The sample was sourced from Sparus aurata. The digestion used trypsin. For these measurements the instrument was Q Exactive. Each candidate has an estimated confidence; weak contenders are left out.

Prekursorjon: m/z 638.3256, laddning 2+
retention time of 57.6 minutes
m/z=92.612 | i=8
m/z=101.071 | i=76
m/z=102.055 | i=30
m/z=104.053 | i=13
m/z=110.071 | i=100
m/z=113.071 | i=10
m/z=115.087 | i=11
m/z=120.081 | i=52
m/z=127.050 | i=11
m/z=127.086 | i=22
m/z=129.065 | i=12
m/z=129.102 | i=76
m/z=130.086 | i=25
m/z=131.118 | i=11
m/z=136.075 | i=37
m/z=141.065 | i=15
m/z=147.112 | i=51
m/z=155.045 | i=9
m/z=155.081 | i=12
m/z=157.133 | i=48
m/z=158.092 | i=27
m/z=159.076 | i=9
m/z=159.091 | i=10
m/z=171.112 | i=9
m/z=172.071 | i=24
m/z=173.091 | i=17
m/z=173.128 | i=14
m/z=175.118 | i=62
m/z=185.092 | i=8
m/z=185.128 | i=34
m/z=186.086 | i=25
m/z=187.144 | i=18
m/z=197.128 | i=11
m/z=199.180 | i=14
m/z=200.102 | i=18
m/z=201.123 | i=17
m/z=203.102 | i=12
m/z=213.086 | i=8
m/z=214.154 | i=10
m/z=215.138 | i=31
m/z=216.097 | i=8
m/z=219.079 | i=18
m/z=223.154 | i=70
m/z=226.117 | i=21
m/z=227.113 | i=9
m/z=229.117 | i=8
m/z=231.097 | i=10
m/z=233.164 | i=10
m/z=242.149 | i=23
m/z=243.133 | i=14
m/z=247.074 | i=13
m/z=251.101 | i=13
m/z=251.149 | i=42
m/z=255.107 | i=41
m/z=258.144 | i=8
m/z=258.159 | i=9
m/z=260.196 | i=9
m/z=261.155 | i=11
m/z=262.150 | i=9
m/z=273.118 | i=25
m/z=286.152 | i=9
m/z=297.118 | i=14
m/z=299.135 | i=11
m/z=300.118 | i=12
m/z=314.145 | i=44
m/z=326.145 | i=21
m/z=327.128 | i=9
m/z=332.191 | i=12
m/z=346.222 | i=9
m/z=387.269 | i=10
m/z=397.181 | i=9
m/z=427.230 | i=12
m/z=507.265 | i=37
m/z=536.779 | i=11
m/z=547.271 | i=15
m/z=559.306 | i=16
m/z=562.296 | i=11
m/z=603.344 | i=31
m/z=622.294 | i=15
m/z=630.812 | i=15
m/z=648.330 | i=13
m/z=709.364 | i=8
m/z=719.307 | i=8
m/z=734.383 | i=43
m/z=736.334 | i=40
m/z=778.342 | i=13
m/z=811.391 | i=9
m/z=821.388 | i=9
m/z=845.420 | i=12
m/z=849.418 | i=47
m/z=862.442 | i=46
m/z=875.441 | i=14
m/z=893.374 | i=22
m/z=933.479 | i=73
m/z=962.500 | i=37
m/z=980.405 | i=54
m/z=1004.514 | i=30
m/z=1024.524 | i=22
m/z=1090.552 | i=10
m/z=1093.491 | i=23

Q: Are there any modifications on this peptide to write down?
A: No, none.

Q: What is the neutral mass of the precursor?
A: Take the m/z, subtract 1.00728, multiply what remains by 2, and you get 1274.637 Da.

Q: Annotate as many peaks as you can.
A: 175.118 [y1+]; 507.265 [y4+]; 622.294 [y5+]; 736.334 [y6+]; 849.418 [y7+]; 962.500 [y8+]; 1090.552 [y9+]; 186.086 [b2+]; 314.145 [b3+]; 427.230 [b4+]; 719.307 [y6-NH3+]; 536.779 [y9-H2O++]; 297.118 [b3-NH3+]; 158.092 [a2+]; 286.152 [a3+]; 101.071 [imm(Q)]; 120.081 [imm(F)]

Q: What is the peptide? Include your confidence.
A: NAQLINDGFQR 0.99